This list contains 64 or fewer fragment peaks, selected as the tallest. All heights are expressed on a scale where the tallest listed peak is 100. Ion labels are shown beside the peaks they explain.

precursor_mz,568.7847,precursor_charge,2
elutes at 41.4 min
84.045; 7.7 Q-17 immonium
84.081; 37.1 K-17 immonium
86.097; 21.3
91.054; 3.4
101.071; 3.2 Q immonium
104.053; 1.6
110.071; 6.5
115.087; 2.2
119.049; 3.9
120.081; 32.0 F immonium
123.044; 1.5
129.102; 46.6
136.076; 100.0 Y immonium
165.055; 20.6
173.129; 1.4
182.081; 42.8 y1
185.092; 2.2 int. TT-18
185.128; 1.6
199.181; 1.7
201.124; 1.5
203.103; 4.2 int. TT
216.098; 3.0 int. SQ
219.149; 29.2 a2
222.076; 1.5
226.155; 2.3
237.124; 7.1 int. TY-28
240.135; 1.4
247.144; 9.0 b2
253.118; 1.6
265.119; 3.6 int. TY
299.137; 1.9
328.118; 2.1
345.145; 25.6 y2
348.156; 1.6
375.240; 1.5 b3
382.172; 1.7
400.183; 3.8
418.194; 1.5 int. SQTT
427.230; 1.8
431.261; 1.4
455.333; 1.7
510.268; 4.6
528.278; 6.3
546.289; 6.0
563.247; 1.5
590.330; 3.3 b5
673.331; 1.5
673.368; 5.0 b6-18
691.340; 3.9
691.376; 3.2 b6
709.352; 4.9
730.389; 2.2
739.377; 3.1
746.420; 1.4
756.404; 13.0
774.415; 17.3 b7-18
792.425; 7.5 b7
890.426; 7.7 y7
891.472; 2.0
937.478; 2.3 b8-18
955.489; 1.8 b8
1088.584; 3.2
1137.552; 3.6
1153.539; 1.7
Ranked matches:
1. FVKSQTTYY [99%]
Chemical formula: C54H77N11O16
Explained intensity: 65%
Cleavages seen: 6 of 8
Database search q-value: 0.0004
Neutral mass: 1135.555 Da

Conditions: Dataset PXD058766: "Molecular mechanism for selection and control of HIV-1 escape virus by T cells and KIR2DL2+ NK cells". Species in the dataset: Homo sapiens and Human immunodeficiency virus 1. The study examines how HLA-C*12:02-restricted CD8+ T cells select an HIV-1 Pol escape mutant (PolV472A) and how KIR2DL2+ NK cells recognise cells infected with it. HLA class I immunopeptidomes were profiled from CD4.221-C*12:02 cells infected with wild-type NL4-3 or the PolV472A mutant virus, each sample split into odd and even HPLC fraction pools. The sample: strain: CD4.221-C*12:02; material: B lymphoblastoid cells; treatment: HIV-1 NL4-3 PolV472A infection; genotype: virus Pol V472A mutant; time: 3 days post infection; extract: HLA class I peptides (W6/32 immunoprecipitation); fraction: even fraction pool. The workflow contained no protease digestion step. The experiment used Q Exactive HF as its mass spectrometer.